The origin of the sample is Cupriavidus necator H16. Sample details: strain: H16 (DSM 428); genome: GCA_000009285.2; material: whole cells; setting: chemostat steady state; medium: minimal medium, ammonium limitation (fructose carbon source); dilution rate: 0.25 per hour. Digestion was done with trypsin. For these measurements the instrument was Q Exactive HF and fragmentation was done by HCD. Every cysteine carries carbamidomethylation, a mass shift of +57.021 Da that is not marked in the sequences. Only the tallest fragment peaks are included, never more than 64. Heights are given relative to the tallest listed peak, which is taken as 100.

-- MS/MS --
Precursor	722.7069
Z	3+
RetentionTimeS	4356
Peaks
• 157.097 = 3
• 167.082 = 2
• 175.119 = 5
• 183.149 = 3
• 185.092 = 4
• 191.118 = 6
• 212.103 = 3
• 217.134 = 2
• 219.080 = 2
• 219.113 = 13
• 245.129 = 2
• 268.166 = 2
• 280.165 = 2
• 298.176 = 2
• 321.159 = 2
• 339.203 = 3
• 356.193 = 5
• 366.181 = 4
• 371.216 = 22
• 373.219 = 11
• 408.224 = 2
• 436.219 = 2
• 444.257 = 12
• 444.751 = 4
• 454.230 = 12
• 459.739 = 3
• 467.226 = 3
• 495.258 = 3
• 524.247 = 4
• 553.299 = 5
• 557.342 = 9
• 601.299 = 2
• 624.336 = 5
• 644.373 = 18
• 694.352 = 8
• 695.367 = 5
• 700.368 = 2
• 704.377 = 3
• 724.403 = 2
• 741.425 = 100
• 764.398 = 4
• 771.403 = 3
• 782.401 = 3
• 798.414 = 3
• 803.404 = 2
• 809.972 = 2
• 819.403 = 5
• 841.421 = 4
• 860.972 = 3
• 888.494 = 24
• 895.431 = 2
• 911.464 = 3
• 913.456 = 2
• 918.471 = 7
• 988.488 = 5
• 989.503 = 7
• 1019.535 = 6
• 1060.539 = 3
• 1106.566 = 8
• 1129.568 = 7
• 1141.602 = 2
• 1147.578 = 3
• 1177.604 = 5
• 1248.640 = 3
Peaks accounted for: y1 +R at 175.119, y3 +PT at 373.219, y4 +A at 444.257, y5 +L at 557.342, y6 +S at 644.373, y7 +P at 741.425, y7^2 at 371.216, y8 +F at 888.494, y8^2 at 444.751, y9 +M at 1019.535, y10 +S at 1106.566, y11 +A at 1177.604, y12 +A at 1248.640, b2 +FA at 219.113, b3 +F at 366.181, b7 at 704.377, b8 +D at 819.403, b9 +V at 918.471, b10 +A at 989.503, b11 +A at 1060.539, b12 +S at 1147.578, y3-NH3 at 356.193, y7-NH3 at 724.403, b12-H2O at 1129.568, a2 at 191.118, internal PS-CO at 157.097, internal PS-H2O at 167.082, internal PS at 185.092, internal FP-CO at 217.134, internal SM at 219.080, internal FP at 245.129, internal PLG at 268.166, internal PSL-H2O at 280.165, internal PSL at 298.176, internal PLGA at 339.203, internal PLGAD at 454.230, internal PLGADV at 553.299
Putative peptide: FAFPLGADVAASMFPSLAPTR
Probability correct: 0.99
Runners-up: none found
PTMs: none
Mass error: +0.4 ppm
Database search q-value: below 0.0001
Protein match: PRTRC system protein D (PHG330, Q7WX12)
Position in protein: 17-37
Probably co-isolated: FGVPFSEVDTVFFGIGYER [z=3] - y3 at 467.226, y4 at 524.247, y6 at 694.352, y7 at 841.421, y8 at 988.488